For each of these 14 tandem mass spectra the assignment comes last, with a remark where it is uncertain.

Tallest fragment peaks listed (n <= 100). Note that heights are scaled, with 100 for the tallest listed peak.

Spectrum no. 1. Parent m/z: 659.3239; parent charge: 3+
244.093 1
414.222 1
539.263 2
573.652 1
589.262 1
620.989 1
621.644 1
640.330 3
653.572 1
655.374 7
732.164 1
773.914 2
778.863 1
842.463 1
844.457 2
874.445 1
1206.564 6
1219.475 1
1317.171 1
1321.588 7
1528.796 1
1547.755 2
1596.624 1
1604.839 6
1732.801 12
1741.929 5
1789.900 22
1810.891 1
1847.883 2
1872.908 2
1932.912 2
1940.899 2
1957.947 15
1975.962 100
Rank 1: unknown

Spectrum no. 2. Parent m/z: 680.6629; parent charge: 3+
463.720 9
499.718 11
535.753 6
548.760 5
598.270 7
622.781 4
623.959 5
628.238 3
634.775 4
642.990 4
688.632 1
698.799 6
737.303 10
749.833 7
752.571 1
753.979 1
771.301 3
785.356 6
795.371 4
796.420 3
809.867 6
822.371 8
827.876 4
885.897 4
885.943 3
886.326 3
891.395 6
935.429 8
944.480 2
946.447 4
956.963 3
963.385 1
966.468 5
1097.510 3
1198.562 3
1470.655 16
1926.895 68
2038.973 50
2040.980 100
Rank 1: IGVVQFSNDVFPEFYLK + a calcium ion in place of two protons (+37.947 Da) (site open)
How sure: good, 90%
Explained peaks:
598.270: y9++
623.959: y15+++
698.799: y11++
796.420: y6+
885.897: y14++
935.429: y15++
1097.510: b10+
1470.655: b13+
1926.895: y16+

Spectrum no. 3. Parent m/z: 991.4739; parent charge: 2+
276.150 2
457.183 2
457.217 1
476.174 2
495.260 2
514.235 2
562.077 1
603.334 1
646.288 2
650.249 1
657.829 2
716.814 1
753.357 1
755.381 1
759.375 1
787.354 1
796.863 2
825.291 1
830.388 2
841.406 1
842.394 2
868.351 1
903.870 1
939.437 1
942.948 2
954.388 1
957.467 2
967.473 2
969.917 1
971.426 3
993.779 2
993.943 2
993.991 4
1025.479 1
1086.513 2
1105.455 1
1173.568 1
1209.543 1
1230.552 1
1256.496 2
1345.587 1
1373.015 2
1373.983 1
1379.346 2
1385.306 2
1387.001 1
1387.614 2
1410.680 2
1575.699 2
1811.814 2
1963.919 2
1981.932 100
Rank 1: IGMESAGIHETTYNSIMK
How sure: good, 90%
Explained peaks:
646.288: b7+
755.381: y6+
759.375: b8+
787.354: b15-H2O++
957.467: y8+
1025.479: b10+
1086.513: y9+
1209.543: b12-H2O+
1811.814: y16+
1981.932: precursor+

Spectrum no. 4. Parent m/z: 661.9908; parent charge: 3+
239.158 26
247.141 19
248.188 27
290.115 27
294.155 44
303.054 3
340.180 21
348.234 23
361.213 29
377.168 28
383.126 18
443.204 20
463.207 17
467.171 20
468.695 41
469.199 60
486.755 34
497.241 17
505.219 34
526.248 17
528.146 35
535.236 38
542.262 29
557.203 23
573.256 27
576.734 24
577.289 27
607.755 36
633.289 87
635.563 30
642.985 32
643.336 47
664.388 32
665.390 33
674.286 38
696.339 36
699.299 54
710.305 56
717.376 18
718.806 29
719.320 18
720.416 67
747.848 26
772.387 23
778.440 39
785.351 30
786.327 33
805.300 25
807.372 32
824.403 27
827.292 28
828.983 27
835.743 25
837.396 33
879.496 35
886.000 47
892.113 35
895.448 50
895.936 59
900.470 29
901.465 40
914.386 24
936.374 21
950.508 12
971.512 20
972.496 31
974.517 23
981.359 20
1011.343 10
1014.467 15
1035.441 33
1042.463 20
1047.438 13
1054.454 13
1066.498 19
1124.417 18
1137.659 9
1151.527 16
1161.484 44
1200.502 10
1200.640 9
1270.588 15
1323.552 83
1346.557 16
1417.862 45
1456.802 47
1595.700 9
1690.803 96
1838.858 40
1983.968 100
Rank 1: no reliable match

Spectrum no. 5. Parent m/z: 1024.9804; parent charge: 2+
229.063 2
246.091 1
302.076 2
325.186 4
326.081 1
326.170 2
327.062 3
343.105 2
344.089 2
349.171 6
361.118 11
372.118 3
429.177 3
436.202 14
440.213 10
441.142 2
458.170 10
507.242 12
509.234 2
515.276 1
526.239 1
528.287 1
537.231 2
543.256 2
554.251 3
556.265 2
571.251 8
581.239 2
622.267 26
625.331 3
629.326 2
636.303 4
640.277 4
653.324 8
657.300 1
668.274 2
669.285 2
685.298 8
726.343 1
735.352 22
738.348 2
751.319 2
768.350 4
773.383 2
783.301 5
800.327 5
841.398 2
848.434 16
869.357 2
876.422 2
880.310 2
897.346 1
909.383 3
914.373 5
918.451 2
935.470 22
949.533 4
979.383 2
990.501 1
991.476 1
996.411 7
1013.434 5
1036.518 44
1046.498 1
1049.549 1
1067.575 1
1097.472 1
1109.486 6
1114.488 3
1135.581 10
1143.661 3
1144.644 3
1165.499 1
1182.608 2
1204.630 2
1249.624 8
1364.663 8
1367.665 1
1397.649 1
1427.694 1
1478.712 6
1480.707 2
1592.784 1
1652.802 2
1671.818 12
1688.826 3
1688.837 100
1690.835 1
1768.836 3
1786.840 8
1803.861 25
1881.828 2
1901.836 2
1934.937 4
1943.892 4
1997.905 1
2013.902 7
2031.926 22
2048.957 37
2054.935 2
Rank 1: NMDPLNDNVTSLLN(deam)ASSDK
How sure: firm, 99%
Explained peaks:
229.063: b2-NH3+
246.091: b2+
325.186: internal PLN
326.170: internal DPL
343.105: b3-H2O+
344.089: b3-NH3+
349.171: y3+
361.118: b3+
436.202: y4+
440.213: internal DPLN
441.142: b4-NH3+
458.170: b4+
507.242: y5+
543.256: a5+
571.251: b5+
622.267: y6+
653.324: internal PLNDNV
657.300: a6+
668.274: b6-NH3+
685.298: b6+
735.352: y7+
783.301: b7-NH3+
800.327: b7+
848.434: y8+
897.346: b8-NH3+
914.373: b8+
918.451: y9-NH3+
935.470: y9+
996.411: b9-NH3+
1013.434: b9+
1036.518: y10+
1097.472: b10-NH3+
1114.488: b10+
1135.581: y11+
1249.624: y12+
1364.663: y13+
1427.694: b13+
1478.712: y14+
1671.818: y16-NH3+
1688.837: y16+
1786.840: y17-NH3+
1803.861: y17+
2048.957: precursor+

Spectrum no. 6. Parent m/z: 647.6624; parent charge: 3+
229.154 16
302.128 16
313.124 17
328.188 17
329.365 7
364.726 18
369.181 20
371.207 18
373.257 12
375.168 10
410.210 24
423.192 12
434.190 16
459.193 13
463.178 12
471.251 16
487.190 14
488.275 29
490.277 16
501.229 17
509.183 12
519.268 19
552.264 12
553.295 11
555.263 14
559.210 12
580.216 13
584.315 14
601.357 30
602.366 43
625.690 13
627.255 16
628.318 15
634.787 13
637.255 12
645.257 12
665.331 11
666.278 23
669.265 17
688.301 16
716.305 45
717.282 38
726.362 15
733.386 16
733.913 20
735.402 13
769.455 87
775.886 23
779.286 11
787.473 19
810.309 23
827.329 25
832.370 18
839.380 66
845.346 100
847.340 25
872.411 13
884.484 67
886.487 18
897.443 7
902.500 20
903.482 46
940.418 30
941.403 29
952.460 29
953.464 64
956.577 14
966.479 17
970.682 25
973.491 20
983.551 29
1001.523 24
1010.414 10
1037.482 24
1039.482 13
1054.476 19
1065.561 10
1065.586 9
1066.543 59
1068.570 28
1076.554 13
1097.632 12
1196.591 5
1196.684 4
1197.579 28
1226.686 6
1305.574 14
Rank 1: GHYTEGAELVDS(-h2o)VLDVVR
How sure: fair, 70%
Also possible: GHYTEGAELVD(-h2o)SVLDVVR (speculative, 15%); none of these (speculative, 15%)
Localization is not certain.
Explained peaks for the first candidate:
328.188: internal LVD
373.257: y3+
459.193: b4+
471.251: y4-NH3+
488.275: y4+
601.357: y5+
627.255: b6-H2O+
645.257: b6+
688.301: a7+
716.305: b7+
733.386: y14-NH3++
769.455: y7+
827.329: b8-H2O+
845.346: b8+
884.484: y8+
940.418: b9-H2O+
983.551: y9+
1039.482: b10-H2O+

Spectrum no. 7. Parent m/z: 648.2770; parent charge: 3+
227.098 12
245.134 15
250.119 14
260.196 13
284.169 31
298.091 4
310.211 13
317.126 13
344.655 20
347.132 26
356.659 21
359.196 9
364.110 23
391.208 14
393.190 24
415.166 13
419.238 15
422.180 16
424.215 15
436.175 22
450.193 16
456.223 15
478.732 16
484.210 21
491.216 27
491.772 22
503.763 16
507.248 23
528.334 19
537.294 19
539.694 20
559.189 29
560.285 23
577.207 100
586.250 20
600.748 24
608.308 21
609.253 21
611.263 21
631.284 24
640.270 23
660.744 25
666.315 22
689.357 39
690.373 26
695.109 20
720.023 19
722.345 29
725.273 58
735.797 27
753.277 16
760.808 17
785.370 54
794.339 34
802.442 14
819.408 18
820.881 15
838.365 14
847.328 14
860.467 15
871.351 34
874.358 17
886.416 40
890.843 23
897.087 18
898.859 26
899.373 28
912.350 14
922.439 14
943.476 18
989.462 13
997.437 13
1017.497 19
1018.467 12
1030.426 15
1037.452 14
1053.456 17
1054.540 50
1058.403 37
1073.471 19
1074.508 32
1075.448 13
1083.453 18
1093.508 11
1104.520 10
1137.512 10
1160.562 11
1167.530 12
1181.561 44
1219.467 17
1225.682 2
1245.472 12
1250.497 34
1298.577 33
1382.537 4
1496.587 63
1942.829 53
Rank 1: CRDDSFFGETSHNYHK
How sure: firm, 99%
Explained peaks:
284.169: y2+
393.190: y6++
436.175: b7++
559.189: b5-H2O+
577.207: b5+
785.370: y6+
871.351: b7+
886.416: y7+
898.859: b15++
997.437: y8-H2O+
1245.472: b11+
1382.537: b12+
1496.587: b13+
1942.829: precursor+

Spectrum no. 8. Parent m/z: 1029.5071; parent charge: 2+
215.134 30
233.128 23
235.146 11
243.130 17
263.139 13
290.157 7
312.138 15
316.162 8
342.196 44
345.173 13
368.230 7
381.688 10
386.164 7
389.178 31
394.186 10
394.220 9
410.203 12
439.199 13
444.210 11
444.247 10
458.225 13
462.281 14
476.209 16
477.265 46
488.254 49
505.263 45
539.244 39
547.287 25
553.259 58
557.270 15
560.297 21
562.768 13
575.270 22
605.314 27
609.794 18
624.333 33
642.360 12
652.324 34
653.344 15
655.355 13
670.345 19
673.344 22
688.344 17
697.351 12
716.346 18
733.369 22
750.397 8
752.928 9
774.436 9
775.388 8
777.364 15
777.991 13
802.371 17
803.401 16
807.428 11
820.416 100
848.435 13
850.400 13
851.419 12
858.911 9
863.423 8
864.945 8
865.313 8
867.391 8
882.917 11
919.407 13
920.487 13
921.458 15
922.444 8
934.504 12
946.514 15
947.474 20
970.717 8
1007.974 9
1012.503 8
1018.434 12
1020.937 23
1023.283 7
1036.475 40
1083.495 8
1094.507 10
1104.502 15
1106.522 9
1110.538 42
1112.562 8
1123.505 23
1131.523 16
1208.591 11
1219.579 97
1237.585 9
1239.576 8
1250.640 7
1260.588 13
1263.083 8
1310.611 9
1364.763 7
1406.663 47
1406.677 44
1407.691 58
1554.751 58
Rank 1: LEVYFPAQYVDQTDLEK
How sure: firm, 99%
Explained peaks:
243.130: b2+
316.162: internal FPA
342.196: b3+
410.203: internal VYF
444.210: internal VDQT
458.225: internal QTDL
477.265: a4+
505.263: b4+
539.244: internal EVYF
605.314: y5+
624.333: a5+
652.324: b5+
716.346: y6-NH3+
733.369: y6+
777.364: y13++
820.416: b7+
850.400: y14-NH3++
858.911: y14++
947.474: y8+
1094.507: b9-NH3+
1110.538: y9+
1406.677: y12+
1407.691: y12+ isotope
1554.751: b13+

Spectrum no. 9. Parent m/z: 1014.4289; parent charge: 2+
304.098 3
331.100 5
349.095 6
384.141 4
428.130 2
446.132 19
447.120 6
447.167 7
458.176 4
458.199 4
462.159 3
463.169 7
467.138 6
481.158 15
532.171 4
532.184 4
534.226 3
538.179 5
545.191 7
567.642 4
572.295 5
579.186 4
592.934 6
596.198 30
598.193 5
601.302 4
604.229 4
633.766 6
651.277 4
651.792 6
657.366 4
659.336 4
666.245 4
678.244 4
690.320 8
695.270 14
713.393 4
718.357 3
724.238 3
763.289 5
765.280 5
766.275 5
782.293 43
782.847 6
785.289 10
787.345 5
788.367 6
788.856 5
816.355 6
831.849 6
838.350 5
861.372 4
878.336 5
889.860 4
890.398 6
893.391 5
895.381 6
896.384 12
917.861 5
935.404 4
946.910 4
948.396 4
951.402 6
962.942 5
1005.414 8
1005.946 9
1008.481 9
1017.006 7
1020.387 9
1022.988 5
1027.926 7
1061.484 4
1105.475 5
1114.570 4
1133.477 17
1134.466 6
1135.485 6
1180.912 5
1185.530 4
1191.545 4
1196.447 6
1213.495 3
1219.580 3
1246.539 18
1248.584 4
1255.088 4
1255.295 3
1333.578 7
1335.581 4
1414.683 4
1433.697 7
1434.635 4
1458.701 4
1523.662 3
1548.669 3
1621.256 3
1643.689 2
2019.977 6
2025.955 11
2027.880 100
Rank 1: GQC(cam)EKC(cam)QEILSVDC(cam)STN
How sure: good, 90%
Explained peaks:
463.169: y4-H2O+
596.198: y5+
678.244: y6-NH3+
695.270: y6+
763.289: b6+
765.280: y7-NH3+
782.293: y7+
895.381: y8+
948.396: b16++
1005.414: precursor-H2O++
1008.481: y9+
1020.387: b8+
1105.475: a9+
1133.477: b9+
1246.539: b10+
1333.578: b11+

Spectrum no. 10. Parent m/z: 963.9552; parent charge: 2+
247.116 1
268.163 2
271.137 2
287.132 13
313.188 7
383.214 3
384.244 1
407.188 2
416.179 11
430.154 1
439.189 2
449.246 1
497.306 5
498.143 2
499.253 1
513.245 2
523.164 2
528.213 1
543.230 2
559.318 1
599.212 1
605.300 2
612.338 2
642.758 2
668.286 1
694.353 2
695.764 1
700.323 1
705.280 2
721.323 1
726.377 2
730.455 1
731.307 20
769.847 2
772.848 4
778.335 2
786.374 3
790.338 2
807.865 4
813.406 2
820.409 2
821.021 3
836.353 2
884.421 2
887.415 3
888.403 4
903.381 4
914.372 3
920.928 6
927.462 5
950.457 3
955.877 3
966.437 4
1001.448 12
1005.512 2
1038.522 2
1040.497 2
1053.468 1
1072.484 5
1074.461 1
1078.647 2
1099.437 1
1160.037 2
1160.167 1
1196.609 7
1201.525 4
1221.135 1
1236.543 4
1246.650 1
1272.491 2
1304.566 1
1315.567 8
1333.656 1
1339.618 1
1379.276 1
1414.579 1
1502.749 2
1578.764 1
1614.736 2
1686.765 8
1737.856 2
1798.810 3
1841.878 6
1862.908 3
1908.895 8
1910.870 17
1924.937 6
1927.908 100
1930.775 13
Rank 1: LQAALDNEAGGRPAM(ox)EPGN
How sure: good, 85%
Also possible: LQAALDNEAGGRP(ox)AMEPGN (speculative, 15%)
Localization is not certain.
Explained peaks for the first candidate:
287.132: y3+
313.188: b3+
416.179: y4+
497.306: b5+
612.338: b6+
726.377: b7+
731.307: y7+
807.865: y16++
887.415: y8+
966.437: b10-NH3+
1001.448: y10+
1040.497: b11+
1072.484: y11+
1196.609: b12+
1201.525: y12+
1315.567: y13+
1614.736: y16+
1737.856: b17+

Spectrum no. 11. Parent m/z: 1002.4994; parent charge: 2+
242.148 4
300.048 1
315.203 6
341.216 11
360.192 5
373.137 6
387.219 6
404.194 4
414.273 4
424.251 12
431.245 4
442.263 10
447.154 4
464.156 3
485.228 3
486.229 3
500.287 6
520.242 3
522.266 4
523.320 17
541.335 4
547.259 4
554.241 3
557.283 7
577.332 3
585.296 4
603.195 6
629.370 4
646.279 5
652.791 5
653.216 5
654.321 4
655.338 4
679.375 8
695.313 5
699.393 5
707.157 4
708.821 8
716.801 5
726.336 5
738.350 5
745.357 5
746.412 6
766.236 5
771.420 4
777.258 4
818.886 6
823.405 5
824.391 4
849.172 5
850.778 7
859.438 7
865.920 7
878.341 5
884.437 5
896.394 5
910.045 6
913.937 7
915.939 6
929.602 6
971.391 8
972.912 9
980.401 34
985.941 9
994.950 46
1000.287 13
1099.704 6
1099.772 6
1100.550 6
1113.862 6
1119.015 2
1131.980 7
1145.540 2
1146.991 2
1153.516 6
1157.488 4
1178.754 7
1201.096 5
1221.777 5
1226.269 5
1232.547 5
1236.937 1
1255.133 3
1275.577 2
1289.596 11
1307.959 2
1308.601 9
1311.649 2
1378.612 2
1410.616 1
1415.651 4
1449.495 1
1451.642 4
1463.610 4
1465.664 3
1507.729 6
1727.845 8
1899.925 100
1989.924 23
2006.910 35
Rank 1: GAIVTVSSGSC(cam)C(cam)KPTPQLAA
How sure: fair, 80%
Also possible: none of these (speculative, 20%)
Explained peaks:
242.148: b3+
341.216: b4+
424.251: b5-H2O+
442.263: b5+
523.320: b6-H2O+
541.335: b6+
679.375: y7-H2O+
859.438: b10+
865.920: b17++
913.937: b18-NH3++
1145.540: y10+
1232.547: y11+
1289.596: y12+

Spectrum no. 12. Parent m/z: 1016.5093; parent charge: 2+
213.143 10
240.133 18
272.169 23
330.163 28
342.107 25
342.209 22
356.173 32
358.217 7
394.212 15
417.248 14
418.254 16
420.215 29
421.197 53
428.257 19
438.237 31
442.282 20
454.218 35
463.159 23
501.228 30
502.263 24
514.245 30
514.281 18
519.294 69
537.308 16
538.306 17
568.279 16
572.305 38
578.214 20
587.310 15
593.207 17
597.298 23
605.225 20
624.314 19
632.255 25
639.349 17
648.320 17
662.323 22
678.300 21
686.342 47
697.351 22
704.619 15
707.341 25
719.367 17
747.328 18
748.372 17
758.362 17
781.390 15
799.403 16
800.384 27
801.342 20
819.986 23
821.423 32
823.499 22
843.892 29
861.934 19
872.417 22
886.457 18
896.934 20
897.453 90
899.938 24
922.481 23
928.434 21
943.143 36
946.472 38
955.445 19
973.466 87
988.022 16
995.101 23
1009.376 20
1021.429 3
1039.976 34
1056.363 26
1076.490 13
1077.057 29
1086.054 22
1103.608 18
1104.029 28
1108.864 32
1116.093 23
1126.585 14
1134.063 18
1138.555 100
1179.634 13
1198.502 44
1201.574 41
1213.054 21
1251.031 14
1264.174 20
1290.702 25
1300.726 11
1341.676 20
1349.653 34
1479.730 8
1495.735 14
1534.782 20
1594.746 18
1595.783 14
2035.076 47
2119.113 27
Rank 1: (+26)-VNPTVFFDITADDEPLGR
How sure: good, 85%
Also possible: none of these (speculative, 15%)
Explained peaks:
240.133: b2+
438.237: b4+
442.282: y4+
519.294: b5-H2O+
537.308: b5+
686.342: y6+
748.372: y13++
872.417: y8+
896.934: y16++
946.472: b8+
955.445: y9-H2O+
973.466: y9+
1201.574: y11+
1495.735: y13+

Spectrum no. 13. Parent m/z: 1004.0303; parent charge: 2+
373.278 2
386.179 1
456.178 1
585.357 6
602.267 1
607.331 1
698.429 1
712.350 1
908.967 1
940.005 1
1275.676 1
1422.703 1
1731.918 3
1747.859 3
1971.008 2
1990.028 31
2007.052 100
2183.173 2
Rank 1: QFQSQLADLQQLPDILK with a sodium ion in place of a proton (+21.982 Da); the site is not settled
How sure: tentative, 40%
Also possible: none of these (tentative, 60%)
Explained peaks:
373.278: y3+
386.179: b3-H2O+
602.267: b5-NH3+
607.331: y5+
940.005: y16++
1275.676: y11+
1731.918: y15+
1747.859: b15+
2007.052: precursor+

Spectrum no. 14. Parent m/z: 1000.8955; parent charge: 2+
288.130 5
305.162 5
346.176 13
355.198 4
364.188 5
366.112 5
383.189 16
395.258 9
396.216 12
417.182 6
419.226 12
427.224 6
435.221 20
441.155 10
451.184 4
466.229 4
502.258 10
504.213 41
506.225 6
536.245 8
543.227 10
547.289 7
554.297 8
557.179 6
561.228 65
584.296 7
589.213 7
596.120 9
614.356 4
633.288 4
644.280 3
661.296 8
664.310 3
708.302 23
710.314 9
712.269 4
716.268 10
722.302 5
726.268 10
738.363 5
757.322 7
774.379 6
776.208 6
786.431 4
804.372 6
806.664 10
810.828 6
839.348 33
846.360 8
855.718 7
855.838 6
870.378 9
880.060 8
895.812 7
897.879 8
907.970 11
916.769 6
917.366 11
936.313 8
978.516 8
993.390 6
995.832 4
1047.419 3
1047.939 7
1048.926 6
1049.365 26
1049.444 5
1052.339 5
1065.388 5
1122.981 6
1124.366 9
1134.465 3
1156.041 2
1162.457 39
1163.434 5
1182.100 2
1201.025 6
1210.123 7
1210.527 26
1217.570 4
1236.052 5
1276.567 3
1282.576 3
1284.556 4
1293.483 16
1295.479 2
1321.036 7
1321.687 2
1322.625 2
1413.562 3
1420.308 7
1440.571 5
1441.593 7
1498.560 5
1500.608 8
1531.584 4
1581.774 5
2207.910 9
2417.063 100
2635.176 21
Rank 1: DMHGDSEYNIMFGPDIC(cam)
How sure: good, 90%
Explained peaks:
441.155: b4+
504.213: y4+
543.227: y5-H2O+
561.228: y5+
708.302: y6+
712.269: b12-NH3++
839.348: y7+
1049.365: b9+
1049.444: y9-NH3+
1162.457: b10+
1293.483: b11+
1440.571: b12+

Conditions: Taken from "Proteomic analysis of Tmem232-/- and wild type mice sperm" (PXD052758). organism=Mus musculus. The digestion used trypsin. Acquisition instrument: timsTOF Pro. Fragments with a clear isotope pattern were recalculated as singly charged ions.